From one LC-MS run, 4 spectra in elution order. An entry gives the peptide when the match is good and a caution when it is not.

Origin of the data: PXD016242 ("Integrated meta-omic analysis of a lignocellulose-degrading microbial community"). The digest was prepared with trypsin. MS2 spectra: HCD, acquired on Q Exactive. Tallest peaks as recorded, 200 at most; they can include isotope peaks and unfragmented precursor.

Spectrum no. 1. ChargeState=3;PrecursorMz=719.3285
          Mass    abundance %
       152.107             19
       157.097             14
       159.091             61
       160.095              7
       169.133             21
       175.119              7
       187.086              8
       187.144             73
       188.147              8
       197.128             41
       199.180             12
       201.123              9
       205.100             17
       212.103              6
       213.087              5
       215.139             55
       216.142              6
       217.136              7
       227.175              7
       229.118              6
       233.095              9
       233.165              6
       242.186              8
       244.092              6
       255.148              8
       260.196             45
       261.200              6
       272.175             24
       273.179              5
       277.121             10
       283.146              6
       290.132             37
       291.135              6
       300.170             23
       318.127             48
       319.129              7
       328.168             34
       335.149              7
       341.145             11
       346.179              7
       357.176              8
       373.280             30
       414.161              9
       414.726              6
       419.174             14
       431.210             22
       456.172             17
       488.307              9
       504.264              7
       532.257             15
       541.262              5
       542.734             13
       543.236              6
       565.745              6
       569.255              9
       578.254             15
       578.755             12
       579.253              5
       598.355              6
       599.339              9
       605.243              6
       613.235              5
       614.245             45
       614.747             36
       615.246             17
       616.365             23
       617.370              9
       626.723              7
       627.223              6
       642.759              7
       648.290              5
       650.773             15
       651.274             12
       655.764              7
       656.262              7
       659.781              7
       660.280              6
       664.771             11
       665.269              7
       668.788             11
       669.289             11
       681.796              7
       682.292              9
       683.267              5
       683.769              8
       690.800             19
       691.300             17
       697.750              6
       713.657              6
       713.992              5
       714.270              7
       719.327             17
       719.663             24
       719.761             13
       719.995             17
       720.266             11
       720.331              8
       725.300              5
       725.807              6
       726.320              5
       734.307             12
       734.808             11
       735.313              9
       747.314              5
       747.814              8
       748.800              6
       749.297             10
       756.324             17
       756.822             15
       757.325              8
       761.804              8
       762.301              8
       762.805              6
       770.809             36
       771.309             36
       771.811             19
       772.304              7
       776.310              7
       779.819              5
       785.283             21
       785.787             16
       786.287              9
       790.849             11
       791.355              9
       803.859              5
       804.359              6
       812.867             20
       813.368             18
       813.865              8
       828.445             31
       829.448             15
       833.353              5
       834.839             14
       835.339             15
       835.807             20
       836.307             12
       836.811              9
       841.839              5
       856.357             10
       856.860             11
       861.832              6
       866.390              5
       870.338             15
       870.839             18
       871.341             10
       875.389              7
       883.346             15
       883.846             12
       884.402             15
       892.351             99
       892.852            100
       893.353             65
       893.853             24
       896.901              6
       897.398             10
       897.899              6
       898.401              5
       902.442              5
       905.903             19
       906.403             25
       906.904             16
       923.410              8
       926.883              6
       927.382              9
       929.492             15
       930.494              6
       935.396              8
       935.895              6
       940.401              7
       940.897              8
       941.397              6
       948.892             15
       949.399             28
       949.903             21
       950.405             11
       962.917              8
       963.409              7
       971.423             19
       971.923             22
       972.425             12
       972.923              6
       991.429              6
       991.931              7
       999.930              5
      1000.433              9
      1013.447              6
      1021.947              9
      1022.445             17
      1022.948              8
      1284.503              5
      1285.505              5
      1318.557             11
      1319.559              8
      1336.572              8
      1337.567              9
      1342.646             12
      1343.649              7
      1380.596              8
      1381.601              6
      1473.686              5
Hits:
* LTMWIMPNSDTPDQDLLK with a calcium ion in place of two protons (+37.947 Da); the site is not settled: highly likely, 90%
Peaks accounted for: immonium W 159.091 | immonium W isotope 160.095 | y3++ 187.144 | b2-H2O+ 197.128 | b2+ 215.139 | b2+ isotope 216.142 | y2-H2O+ 242.186 | y2+ 260.196 | y2+ isotope 261.200 | y5-NH3++ 300.170 | b3-H2O+ 328.168 | internal-PDQ 341.145 | b3+ 346.179 | internal-QDL 357.176 | y3+ 373.280 | y7++ 414.726 | internal-TMW 419.174 | internal-MWI 431.210 | internal-PDQD 456.172 | y4+ 488.307 | a4+ 504.264 | b4+ 532.257 | internal-PDQDL 569.255 | y5-H2O+ 598.355 | y5-NH3+ 599.339 | y5+ 616.365 | y5+ isotope 617.370 | y12-H2O++ 681.796 | y12-NH3++ 682.292 | y12++ 690.800 | y12++ isotope 691.300 | prec-NH3+++ 713.657 | prec-NH3+++ isotope 713.992 | prec+++ 719.327 | prec+++ isotope 719.663 | prec+++ 2nd isotope 719.995 | prec+++ 3rd isotope 720.331 | y13-H2O++ 747.314 | y13-NH3++ 747.814 | y13++ 756.324 | y13++ isotope 756.822 | y13++ 2nd isotope 757.325 | y14-H2O++ 803.859 | y14-H2O++ isotope 804.359 | y14++ 812.867 | y14++ isotope 813.368 | y14++ 2nd isotope 813.865 | y7+ 828.445 | y7+ isotope 829.448 | y15-H2O++ 896.901 | y15-H2O++ isotope 897.398 | y15-H2O++ 2nd isotope 897.899 | y15-H2O++ 3rd isotope 898.401 | y15++ 905.903 | y15++ isotope 906.403 | y15++ 2nd isotope 906.904 | y8+ 929.492 | y8+ isotope 930.494 | y16-NH3++ 962.917 | y16++ 971.423 | y16++ isotope 971.923 | y16++ 2nd isotope 972.425 | y16++ 3rd isotope 972.923 | y17++ 1021.947 | y17++ isotope 1022.445 | y17++ 2nd isotope 1022.948 | y12+ 1380.596 | y12+ isotope 1381.601

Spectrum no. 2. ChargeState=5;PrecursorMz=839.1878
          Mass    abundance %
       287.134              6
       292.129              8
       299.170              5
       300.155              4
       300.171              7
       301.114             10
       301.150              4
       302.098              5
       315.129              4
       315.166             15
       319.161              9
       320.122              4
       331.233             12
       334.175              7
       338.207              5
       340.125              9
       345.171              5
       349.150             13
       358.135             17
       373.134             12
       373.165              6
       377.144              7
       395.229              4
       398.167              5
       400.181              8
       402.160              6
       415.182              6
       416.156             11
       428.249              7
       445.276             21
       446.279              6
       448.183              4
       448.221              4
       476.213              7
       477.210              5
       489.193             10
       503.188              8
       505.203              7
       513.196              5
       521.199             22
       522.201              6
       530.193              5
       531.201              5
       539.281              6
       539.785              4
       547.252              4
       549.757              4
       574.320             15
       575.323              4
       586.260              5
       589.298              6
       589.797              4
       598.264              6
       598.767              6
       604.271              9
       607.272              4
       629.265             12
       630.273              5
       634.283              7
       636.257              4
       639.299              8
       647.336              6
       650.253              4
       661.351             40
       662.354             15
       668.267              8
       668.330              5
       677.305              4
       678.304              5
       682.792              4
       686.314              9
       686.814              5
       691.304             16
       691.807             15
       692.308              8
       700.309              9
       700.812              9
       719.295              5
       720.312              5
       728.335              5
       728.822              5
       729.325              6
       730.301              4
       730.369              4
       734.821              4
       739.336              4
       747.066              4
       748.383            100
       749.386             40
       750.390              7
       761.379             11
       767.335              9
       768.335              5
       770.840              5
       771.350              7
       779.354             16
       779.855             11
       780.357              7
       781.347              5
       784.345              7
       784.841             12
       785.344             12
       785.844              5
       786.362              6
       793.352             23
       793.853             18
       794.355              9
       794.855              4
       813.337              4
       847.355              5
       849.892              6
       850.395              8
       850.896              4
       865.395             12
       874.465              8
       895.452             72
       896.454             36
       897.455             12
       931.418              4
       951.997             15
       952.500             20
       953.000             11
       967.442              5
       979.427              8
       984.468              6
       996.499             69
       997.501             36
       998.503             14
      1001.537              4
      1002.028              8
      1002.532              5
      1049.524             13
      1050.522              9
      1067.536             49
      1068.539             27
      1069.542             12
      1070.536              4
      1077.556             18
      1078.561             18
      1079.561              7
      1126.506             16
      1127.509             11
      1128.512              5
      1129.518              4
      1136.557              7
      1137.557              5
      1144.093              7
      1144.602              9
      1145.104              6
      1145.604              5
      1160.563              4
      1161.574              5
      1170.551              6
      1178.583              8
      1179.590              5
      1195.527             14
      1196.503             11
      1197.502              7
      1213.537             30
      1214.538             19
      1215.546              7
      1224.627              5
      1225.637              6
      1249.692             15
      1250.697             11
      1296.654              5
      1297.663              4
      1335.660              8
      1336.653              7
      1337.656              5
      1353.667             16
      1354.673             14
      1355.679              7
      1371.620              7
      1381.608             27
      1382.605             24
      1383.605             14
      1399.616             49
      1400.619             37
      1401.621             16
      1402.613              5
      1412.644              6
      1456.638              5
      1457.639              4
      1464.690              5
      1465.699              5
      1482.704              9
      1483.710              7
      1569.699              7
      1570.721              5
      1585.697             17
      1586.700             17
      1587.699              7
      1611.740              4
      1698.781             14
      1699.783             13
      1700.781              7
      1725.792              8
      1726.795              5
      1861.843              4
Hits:
* NDWNVVHNFSWWIYGAGGDFVNEEGTQATFSSENALK with an M+2 precursor: almost certain, 98%
Intensity explained: 69%
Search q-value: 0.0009
Peaks accounted for: internal-GTQ 287.134 | internal-YGA 292.129 | internal-NAL 299.170 | internal-WI 300.171 | internal-AGGD 301.114 | internal-TQA 301.150 | internal-ENA 315.129 | internal-GDF 320.122 | y3+ 331.233 | internal-IYG 334.175 | internal-WW-CO 345.171 | internal-NFS 349.150 | internal-NEE 373.134 | internal-WW 373.165 | internal-GGDF 377.144 | internal-SENA 402.160 | b3+ 416.156 | y4-NH3+ 428.249 | y4+ 445.276 | y4+ isotope 446.279 | internal-QATF 448.221 | internal-DFVN 476.213 | y5+ 574.320 | y5+ isotope 575.323 | y11-H2O++ 589.298 | y11-H2O++ isotope 589.797 | b10-H2O++ 598.264 | b10-H2O++ isotope 598.767 | b10++ 607.272 | b5+ 629.265 | b5+ isotope 630.273 | y6+ 661.351 | y6+ isotope 662.354 | y13-H2O++ 668.330 | b11-H2O++ 691.304 | b11-H2O++ isotope 691.807 | b11-H2O++ 2nd isotope 692.308 | b11++ 700.309 | b11++ isotope 700.812 | b6+ 728.335 | y7-H2O+ 730.369 | y7+ 748.383 | y7+ isotope 749.386 | y7+ 2nd isotope 750.390 | b12-H2O++ 784.345 | b12-NH3++ 784.841 | b12-NH3++ isotope 785.344 | b12-NH3++ 2nd isotope 785.844 | b12++ 793.352 | b12++ isotope 793.853 | b12++ 2nd isotope 794.355 | b12++ 3rd isotope 794.855 | b13++ 849.892 | b13++ isotope 850.395 | b13++ 2nd isotope 850.896 | b7+ 865.395 | y8+ 895.452 | y8+ isotope 896.454 | y8+ 2nd isotope 897.455 | b14++ 931.418 | y9+ 996.499 | y9+ isotope 997.501 | y9+ 2nd isotope 998.503 | y10-H2O+ 1049.524 | y10-H2O+ isotope 1050.522 | y10+ 1067.536 | y10+ isotope 1068.539 | y10+ 2nd isotope 1069.542 | y10+ 3rd isotope 1070.536 | b9+ 1126.506 | b9+ isotope 1127.509 | b9+ 2nd isotope 1128.512 | b9+ 3rd isotope 1129.518 | b10-H2O+ 1195.527 | b10-NH3+ 1196.503 | b10-NH3+ isotope 1197.502 | b10+ 1213.537 | b10+ isotope 1214.538 | b10+ 2nd isotope 1215.546 | y13-H2O+ 1335.660 | y13-H2O+ isotope 1336.653 | y13-H2O+ 2nd isotope 1337.656 | y13+ 1353.667 | y13+ isotope 1354.673 | y13+ 2nd isotope 1355.679 | a11+ 1371.620 | b11-H2O+ 1381.608 | b11-H2O+ isotope 1382.605 | b11-H2O+ 2nd isotope 1383.605 | b11+ 1399.616 | b11+ isotope 1400.619 | b11+ 2nd isotope 1401.621 | b11+ 3rd isotope 1402.613 | y14-H2O+ 1464.690 | y14-H2O+ isotope 1465.699 | y14+ 1482.704 | y14+ isotope 1483.710 | b12+ 1585.697 | b12+ isotope 1586.700 | b12+ 2nd isotope 1587.699 | y15+ 1611.740 | b13+ 1698.781 | b13+ isotope 1699.783 | b13+ 2nd isotope 1700.781 | y16+ 1725.792 | y16+ isotope 1726.795 | b14+ 1861.843

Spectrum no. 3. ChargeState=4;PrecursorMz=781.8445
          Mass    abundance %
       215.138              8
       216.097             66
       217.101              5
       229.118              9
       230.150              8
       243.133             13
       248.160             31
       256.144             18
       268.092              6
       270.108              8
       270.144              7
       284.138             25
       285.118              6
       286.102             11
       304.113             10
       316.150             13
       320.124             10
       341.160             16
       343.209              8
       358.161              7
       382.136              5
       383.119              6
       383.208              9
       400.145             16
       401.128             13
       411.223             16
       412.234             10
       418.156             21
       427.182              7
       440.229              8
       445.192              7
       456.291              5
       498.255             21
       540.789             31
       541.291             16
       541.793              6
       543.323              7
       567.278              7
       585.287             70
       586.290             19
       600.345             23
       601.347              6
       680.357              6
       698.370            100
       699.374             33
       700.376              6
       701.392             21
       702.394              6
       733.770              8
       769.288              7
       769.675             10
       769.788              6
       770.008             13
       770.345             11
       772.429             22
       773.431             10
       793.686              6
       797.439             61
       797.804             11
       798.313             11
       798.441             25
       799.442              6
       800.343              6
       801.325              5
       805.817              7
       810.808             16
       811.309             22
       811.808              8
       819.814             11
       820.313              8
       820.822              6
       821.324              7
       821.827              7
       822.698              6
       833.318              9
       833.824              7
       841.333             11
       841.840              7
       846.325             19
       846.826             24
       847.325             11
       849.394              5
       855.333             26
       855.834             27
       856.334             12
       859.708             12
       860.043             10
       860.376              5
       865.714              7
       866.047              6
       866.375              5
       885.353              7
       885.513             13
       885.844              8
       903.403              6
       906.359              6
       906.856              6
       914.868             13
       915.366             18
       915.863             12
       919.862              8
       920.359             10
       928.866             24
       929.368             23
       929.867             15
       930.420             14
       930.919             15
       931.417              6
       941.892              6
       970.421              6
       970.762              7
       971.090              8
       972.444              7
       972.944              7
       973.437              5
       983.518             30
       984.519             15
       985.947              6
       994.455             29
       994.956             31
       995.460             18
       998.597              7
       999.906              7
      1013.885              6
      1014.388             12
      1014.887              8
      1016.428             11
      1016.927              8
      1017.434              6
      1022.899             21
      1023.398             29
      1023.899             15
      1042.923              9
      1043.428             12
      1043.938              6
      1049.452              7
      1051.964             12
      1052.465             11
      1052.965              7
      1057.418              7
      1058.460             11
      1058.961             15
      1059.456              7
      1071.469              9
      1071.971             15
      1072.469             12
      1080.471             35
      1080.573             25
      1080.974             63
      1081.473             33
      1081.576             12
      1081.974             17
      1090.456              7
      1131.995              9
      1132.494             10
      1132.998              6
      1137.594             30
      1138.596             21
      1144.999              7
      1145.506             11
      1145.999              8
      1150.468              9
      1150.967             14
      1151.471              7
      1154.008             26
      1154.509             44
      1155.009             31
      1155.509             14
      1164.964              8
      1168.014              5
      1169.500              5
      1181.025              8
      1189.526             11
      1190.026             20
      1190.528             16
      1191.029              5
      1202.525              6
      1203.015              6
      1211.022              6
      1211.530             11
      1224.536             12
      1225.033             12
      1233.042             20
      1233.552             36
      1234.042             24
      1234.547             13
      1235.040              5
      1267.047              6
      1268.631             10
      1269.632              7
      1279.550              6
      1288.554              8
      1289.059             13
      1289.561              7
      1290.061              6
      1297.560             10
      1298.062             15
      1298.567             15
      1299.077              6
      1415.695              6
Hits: not identified

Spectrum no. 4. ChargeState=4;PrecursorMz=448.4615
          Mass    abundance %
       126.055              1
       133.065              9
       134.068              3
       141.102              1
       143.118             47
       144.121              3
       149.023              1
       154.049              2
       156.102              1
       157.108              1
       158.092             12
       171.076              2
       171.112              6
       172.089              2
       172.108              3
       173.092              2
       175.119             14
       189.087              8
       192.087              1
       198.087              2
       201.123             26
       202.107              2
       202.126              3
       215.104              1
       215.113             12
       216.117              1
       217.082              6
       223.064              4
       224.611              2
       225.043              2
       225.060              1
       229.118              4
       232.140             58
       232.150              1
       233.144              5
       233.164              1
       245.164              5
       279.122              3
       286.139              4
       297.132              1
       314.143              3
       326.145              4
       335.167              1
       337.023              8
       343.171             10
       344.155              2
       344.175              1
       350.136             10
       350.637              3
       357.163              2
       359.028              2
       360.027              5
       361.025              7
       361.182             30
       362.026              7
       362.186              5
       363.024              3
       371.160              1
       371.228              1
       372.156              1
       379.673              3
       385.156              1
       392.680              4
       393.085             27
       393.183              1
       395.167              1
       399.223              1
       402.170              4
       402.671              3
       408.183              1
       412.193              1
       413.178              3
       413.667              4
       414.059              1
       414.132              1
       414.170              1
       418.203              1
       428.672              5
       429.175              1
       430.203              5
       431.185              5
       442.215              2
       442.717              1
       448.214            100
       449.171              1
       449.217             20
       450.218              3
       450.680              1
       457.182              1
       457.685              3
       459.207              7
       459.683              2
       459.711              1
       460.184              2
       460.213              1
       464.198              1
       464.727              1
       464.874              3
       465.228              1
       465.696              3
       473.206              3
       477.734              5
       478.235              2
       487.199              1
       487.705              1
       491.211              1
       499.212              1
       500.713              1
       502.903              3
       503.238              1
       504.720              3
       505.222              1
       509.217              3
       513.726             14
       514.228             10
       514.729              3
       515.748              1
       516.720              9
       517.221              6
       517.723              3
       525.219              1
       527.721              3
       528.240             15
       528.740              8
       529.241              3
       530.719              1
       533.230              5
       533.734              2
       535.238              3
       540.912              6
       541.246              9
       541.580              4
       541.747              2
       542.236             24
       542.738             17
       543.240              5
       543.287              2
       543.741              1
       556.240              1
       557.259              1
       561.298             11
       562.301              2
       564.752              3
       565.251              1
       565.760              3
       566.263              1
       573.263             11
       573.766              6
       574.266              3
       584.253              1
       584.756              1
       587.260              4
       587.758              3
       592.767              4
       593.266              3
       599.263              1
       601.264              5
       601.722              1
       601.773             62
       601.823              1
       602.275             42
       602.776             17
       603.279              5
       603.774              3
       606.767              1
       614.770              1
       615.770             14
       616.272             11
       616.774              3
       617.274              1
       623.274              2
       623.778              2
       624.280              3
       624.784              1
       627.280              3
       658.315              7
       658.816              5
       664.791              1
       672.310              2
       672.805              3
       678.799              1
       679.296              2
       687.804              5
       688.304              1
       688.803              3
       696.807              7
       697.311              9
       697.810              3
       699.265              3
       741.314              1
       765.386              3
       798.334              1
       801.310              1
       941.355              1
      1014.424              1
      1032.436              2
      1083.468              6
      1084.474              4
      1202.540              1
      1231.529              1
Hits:
* GIDIFDLVDGFISEGR with a calcium ion in place of two protons (+37.947 Da) (unlocalised): highly likely, 90%
Peaks accounted for: a2+ 143.118 | a2+ isotope 144.121 | y1-H2O+ 157.108 | y1-NH3+ 158.092 | b2+ 171.112 | y3-H2O++ 172.089 | y1+ 175.119 | y2-NH3+ 215.113 | y2-NH3+ isotope 216.117 | y4++ 224.611 | y2+ 232.140 | y2+ isotope 233.144 | b3+ 286.139 | y3-H2O+ 343.171 | y3-NH3+ 344.155 | y3-H2O+ isotope 344.175 | y3+ 361.182 | y3+ isotope 362.186 | a4+ 371.228 | b4+ 399.223 | y4-H2O+ 430.203 | y4-NH3+ 431.185 | y8-H2O++ 450.680 | y8++ 459.683 | y8++ isotope 460.184 | internal-DIFD 491.211 | y9++ 509.217 | y5-H2O+ 543.287 | y5+ 561.298 | y5+ isotope 562.301 | y10++ 565.760 | y10++ isotope 566.263 | y11++ 623.274 | y11++ isotope 623.778 | y11++ 2nd isotope 624.280 | y11++ 3rd isotope 624.784 | y12-H2O++ 687.804 | y12-H2O++ isotope 688.304 | y12++ 696.807 | y12++ isotope 697.311 | y12++ 2nd isotope 697.810 | y7+ 765.386 | b10+ 1083.468 | b10+ isotope 1084.474